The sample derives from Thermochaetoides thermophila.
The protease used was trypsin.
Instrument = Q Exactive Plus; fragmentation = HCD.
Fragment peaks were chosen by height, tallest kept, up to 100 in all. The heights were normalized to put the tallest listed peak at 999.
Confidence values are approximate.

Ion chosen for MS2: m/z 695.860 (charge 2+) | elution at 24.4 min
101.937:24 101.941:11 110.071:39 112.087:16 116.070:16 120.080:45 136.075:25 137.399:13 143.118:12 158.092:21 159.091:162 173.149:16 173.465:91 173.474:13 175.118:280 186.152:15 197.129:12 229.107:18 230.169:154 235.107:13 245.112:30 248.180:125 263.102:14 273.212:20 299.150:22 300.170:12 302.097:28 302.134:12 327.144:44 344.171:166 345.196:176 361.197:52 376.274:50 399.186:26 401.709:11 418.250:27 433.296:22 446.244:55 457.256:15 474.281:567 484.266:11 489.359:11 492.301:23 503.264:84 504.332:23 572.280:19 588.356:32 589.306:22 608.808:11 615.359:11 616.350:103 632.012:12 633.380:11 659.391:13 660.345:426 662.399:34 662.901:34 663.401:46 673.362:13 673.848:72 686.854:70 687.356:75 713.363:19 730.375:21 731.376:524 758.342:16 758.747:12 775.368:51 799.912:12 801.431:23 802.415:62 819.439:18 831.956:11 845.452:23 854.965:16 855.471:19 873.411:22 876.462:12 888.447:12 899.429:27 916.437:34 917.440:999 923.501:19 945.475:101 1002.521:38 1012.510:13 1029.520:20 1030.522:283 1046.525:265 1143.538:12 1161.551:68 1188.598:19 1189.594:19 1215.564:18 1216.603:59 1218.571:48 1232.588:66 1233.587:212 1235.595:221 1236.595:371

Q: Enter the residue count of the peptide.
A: The peptide is 10 residues long.

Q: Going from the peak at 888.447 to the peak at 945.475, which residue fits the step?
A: The gap equals 57.028 and corresponds to glycine (G), which has a residue mass of 57.021.

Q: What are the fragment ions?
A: y1 at 175.118, y2 at 361.197, y3 at 474.281, y4 at 589.306, y5 at 660.345, y6 at 775.368, y7 at 888.447, y8 at 945.475, y9 at 1046.525, b1 at 345.196, b2 at 446.244, b3 at 503.264, b4 at 616.350, b5 at 731.376, b6 at 802.415, b7 at 917.440, b8 at 1030.522, b9 at 1216.603, y1-17 at 158.092, y2-17 at 344.171, y3-17 at 457.256, y4-17 at 572.280, y6-17 at 758.342, b5-18 at 713.363, b7-18 at 899.429, b8-18 at 1012.510, a2 at 418.250, a4 at 588.356, a8 at 1002.521, prec-18(2+) at 686.854, int. IW at 300.170, int. DAD at 302.097, immonium R-17 at 112.087, immonium W at 159.091, whole tag at 230.169, prec-18(2+) isotope at 687.356

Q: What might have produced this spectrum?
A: (+229.16)-DTGIDADIWR
Assignment confidence: confident

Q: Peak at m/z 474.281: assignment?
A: You are looking at y3 at m/z 474.281, which corresponds to the last 3 residues (IWR), charge 1+.

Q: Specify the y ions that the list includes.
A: y1, y2, y3, y4, y5, y6, y7, y8 and y9.

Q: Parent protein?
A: methionine--tRNA ligase (CTHT_0026690, G0S6M0, Chaetomium thermophilum), residues 385 to 394.